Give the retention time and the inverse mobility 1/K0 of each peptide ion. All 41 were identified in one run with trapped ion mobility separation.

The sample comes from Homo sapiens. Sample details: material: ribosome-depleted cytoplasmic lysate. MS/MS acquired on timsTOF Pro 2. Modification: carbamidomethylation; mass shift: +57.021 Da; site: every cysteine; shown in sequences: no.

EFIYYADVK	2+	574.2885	62.3	0.891
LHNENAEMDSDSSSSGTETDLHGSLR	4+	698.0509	32.5	0.919
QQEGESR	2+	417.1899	0.3	0.751
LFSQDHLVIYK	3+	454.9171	59.2	0.793
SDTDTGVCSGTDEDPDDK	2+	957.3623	20.0	1.075
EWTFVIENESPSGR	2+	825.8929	77.4	1.056
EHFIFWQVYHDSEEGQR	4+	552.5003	71.4	0.792
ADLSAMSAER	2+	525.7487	31.5	0.817
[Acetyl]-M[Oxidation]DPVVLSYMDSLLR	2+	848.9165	105.9	1.113
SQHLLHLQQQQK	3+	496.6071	18.5	0.851
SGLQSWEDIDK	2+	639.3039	59.1	0.920
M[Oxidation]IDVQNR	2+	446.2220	15.7	0.782
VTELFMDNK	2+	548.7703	52.2	0.876
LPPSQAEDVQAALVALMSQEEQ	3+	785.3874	105.2	1.033
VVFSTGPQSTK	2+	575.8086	32.7	0.866
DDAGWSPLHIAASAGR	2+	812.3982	71.5	1.047
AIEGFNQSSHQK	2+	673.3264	17.5	0.980
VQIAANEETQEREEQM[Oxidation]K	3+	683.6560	22.1	0.919
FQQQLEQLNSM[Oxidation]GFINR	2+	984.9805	69.6	1.144
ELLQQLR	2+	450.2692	47.5	0.807
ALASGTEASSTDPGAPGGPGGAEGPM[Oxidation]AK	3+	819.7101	38.5	0.932
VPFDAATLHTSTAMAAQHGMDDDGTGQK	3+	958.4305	59.2	1.089
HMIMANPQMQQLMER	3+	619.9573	65.1	0.899
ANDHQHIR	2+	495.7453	3.5	0.796
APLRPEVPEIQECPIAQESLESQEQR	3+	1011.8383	74.8	1.042
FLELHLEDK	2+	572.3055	60.9	0.913
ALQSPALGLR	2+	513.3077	54.4	0.834
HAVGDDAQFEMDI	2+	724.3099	70.3	0.971
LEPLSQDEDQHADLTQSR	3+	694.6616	42.6	0.880
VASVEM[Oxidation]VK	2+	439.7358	17.9	0.763
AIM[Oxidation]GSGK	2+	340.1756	5.4	0.671
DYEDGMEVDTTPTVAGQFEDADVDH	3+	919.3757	80.8	1.005
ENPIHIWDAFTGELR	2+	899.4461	98.2	1.098
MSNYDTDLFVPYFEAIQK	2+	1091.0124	104.3	1.216
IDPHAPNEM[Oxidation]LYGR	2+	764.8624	37.6	1.001
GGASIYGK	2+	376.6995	15.6	0.709
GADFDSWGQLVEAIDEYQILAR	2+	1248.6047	105.4	1.269
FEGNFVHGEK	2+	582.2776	26.2	0.889
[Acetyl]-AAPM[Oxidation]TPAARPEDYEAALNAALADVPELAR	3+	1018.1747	104.5	1.221
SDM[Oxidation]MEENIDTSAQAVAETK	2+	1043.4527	54.5	1.178
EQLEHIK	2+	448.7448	13.9	0.790